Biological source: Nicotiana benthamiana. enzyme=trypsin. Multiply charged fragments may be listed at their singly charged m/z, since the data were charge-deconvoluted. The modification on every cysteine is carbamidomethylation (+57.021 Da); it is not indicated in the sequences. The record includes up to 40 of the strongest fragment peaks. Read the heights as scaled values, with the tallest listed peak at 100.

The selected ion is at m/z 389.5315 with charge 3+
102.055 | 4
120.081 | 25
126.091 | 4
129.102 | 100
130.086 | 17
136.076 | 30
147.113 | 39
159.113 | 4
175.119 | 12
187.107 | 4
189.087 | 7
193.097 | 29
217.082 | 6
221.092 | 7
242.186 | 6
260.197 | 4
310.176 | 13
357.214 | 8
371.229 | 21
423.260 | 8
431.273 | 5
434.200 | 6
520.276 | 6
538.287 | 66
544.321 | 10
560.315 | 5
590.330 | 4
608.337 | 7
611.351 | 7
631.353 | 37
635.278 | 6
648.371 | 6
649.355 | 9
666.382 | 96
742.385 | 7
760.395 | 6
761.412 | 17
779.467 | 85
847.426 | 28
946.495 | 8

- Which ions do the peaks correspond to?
  175.119 y1 | 431.273 y4 | 560.315 y5 | 631.353 y6 | 760.395 y7 | 847.426 y8 | 946.495 y9 | 221.092 b2 | 742.385 y7-H2O | 193.097 a2 | 102.055 imm E | 136.076 imm Y

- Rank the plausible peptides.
  1. GYVSEAEAGKR 99%

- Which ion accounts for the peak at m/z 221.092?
  Identity of m/z 221.092: b2 - the first 2 residues (GY), charge 1+.